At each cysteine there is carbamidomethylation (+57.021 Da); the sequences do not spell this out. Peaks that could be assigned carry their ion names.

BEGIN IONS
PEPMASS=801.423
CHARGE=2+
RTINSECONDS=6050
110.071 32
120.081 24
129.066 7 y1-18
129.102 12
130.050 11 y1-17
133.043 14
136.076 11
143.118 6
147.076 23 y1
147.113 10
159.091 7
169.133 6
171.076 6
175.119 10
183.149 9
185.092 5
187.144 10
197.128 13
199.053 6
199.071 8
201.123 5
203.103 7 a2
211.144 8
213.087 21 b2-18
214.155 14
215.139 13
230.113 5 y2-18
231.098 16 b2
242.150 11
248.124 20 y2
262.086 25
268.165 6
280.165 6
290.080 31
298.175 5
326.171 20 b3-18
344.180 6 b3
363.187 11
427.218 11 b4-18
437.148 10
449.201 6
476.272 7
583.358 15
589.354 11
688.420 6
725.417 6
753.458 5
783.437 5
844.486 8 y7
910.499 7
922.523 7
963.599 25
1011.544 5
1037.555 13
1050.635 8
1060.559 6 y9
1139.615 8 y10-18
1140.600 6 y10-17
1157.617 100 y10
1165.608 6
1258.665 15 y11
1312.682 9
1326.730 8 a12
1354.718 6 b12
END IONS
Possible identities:
  ETLTPSELRDLVTQ (very high, 99%)
Modified residues: none
Calculated mass: 1600.8308 Da
Share of listed intensity explained: 39%
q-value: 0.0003
Taxon: Bos taurus
Observed mass: 1600.831 Da
Residues whose order the peaks leave open: E1-T2, S6-E7, L8-V12

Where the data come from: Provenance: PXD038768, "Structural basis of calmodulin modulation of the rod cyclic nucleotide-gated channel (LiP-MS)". This one is from Bos taurus. Conditions of this sample: material: rod outer segment membranes. Protease used: trypsin. The instrument was Orbitrap Exploris 480, and the fragmentation method was HCD.